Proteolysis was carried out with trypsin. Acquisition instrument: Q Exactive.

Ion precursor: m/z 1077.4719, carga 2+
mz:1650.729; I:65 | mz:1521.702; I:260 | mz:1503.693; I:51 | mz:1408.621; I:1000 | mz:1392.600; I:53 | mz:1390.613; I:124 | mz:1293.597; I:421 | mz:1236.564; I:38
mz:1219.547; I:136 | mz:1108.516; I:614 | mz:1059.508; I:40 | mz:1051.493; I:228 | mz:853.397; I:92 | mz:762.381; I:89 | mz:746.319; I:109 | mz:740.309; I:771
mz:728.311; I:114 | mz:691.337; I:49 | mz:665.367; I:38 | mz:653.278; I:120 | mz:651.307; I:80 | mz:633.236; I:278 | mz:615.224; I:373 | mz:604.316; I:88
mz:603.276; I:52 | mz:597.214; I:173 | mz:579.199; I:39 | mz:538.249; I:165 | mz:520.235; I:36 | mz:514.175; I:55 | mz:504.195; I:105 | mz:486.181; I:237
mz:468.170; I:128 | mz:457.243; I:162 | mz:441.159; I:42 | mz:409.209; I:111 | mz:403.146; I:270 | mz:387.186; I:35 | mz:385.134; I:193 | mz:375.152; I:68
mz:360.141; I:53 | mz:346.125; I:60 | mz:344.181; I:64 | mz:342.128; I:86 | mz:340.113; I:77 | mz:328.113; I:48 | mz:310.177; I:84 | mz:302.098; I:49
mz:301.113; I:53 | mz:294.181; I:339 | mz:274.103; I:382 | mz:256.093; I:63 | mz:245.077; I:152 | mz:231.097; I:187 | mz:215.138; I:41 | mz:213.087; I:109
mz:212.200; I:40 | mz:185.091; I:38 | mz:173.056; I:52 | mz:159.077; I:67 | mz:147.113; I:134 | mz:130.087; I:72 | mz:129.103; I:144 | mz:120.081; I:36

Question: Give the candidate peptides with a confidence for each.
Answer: {"TGDETEIN(+0.98)GQGPTISDEDFK": 0.99}

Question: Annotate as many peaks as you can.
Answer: y13 at 1408.62 | y6 at 740.31 | y10 at 1108.52 | y12 at 1293.60 | b3 at 274.10 | b6-H2O at 615.22 | y2 at 294.18 | b6 at 633.24 | b4 at 403.15 | y14 at 1521.70 | b5-H2O at 486.18 | y9 at 1051.49 | b4-H2O at 385.13 | internal-ET at 231.10 | y4 at 538.25 | internal-DE at 245.08 | y1-H2O at 129.10 | y11-NH3 at 1219.55 | y1 at 147.11 | y13-H2O at 1390.61 | y5 at 653.28 | b7-H2O at 728.31 | y3 at 409.21 | internal-ET-H2O at 213.09 | b7 at 746.32 | b5 at 504.20 | y7 at 853.40 | internal-ETE-H2O at 342.13 | y1-NH3 at 130.09 | a4 at 375.15 | b2 at 159.08 | internal-TEI at 344.18 | b3-H2O at 256.09 | internal-DET at 346.13 | internal-N(+0.98)GQ at 301.11 | internal-ETE at 360.14 | internal-GD at 173.06 | y14-H2O at 1503.69 | internal-GDE at 302.10 | internal-DET-H2O at 328.11 | internal-TI at 215.14 | y11 at 1236.56 | y4-H2O at 520.24 | Imm-F at 120.08

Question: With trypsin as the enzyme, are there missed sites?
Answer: Zero missed sites.

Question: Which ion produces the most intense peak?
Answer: The peak at m/z 1408.621 is the ion y13, which here means the last 13 residues (NGQGPTISDEDFK), charge 1+.

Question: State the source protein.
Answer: 1-phosphofructokinase (fruK, O31714), residues 95 to 114.

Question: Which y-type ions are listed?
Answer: y1, y2, y3, y4, y5, y6, y7, y9, y10, y11, y12, y13 and y14.